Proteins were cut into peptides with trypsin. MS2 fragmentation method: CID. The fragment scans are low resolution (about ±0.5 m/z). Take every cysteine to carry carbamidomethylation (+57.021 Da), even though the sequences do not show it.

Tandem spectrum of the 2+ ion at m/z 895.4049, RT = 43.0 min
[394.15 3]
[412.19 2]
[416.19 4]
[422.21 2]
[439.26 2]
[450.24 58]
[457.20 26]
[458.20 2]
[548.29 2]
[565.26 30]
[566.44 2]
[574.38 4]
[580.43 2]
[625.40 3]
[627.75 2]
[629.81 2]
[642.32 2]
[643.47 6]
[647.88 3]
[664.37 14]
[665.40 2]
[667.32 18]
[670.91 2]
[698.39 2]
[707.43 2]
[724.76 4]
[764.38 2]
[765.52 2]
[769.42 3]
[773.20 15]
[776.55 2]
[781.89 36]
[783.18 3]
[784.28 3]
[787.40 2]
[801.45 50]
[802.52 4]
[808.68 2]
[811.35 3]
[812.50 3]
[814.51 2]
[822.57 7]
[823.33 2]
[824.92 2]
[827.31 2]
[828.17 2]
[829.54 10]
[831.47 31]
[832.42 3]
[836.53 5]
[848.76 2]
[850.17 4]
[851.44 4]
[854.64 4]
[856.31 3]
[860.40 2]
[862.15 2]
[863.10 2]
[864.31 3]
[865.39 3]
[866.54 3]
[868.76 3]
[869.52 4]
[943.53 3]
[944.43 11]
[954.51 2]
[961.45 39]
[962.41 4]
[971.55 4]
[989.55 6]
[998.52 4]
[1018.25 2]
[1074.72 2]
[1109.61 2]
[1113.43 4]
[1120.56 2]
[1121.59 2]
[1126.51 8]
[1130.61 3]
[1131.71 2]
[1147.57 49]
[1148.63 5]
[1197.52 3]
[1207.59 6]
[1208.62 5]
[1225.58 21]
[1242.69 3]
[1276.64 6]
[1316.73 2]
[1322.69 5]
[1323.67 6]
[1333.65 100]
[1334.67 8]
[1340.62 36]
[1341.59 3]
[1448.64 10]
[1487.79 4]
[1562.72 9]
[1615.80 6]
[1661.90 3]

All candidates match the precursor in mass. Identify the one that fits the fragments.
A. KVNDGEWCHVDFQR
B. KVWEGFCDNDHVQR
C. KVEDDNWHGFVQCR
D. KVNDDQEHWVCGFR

A; KVNDGEWCHVDFQR. Matched fragment ions of the b and y series: 27 for A, 7 for B, 7 for C and 13 for D.

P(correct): 99%
Annotation:
439.26 → b4-H2O
450.24 → y3
457.20 → b4
458.20 → b4 M+1
548.29 → y4-NH3
565.26 → y4
566.44 → y4 M+1
625.40 → b6-H2O
643.47 → b6
664.37 → y5
665.40 → y5 M+1
667.32 → y10^2+
781.89 → y12^2+
801.45 → y6
802.52 → y6 M+1
811.35 → b7-H2O
829.54 → b7
831.47 → y13^2+
943.53 → y7-H2O
944.43 → y7-NH3
961.45 → y7
962.41 → y7 M+1
971.55 → b8-H2O
989.55 → b8
1126.51 → b9
1130.61 → y8-NH3
1131.71 → y8-NH3 M+1
1147.57 → y8
1148.63 → y8 M+1
1207.59 → b10-H2O
1225.58 → b10
1276.64 → y9
1322.69 → b11-H2O
1323.67 → b11-NH3
1333.65 → y10
1334.67 → y10 M+1
1340.62 → b11
1341.59 → b11 M+1
1448.64 → y11
1487.79 → b12
1562.72 → y12
1615.80 → b13